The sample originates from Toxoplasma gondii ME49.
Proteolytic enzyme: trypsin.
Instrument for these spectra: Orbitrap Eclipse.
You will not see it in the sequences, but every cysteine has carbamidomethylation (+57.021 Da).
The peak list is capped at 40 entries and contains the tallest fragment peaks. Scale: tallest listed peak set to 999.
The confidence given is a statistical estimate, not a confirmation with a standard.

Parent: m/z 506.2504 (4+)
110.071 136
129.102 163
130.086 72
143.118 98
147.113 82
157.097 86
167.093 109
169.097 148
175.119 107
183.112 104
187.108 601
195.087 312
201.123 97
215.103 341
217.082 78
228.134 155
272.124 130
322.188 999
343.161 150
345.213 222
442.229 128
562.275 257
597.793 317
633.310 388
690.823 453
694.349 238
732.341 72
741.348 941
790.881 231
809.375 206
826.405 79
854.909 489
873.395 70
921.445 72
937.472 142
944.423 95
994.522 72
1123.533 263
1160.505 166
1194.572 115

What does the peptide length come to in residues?
19 amino acid residues.

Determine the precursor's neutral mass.
The m/z less the proton mass (1.00728), all multiplied by 4, is 2020.972 Da.

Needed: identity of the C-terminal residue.
Arginine, written R.

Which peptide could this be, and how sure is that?
#1 VDVGAVTDAAGEKDKEDFR: 0.99

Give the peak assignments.
175.119 -> y1, 322.188 -> y2, 694.349 -> y5, 809.375 -> y6, 937.472 -> y7, 1123.533 -> y9, 562.275 -> y9++, 1194.572 -> y10, 597.793 -> y10++, 633.310 -> y11++, 690.823 -> y12++, 741.348 -> y13++, 790.881 -> y14++, 826.405 -> y15++, 854.909 -> y16++, 215.103 -> b2, 442.229 -> b5, 732.341 -> y13-H2O++, 187.108 -> a2, 129.102 -> int. VG-CO, 157.097 -> int. VG, 183.112 -> int. VT-H2O, 201.123 -> int. VT, 217.082 -> int. TD, 228.134 -> int. VGA, 272.124 -> int. DVG, 343.161 -> int. DVGA

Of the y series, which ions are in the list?
y1, y2, y5, y6, y7, y9, y10, y11, y12, y13, y14, y15 and y16.

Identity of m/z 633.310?
mz=633.310; ion=y11++; description=the last 11 residues (AAGEKDKEDFR), charge 2+

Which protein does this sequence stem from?
DEAD/DEAH box helicase domain-containing protein (TGME49_294350, A0A125YTI6), residues 209 to 227.